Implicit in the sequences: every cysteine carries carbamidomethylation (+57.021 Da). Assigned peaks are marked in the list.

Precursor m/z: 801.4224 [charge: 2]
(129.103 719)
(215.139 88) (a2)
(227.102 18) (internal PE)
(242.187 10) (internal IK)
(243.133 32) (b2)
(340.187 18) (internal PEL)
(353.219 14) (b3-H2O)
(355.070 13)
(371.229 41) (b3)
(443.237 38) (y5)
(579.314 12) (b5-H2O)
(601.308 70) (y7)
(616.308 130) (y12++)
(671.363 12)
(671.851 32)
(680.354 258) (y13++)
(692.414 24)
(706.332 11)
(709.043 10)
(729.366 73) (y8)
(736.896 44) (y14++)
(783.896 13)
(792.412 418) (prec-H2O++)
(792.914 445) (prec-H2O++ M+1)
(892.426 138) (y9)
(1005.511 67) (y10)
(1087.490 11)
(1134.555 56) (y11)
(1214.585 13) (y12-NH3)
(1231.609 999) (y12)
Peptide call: Q(+0.98)IKPELYQGTGPGGR
Chance of being right: 0.99
Close rivals: nothing close
Elemental formula: C70H112N20O23
Explained intensity: 78%
Backbone bonds with an ion: 9 of 14
Source protein: Synaptotagmin-3 (SYT3, Q9BQG1)
Organism: Homo sapiens
Neutral mass: 1600.830 Da
Order not fixed by the main ion series: G9-T10, G11-R15

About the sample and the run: Taxon: Homo sapiens. Ion dissociation was performed by HCD.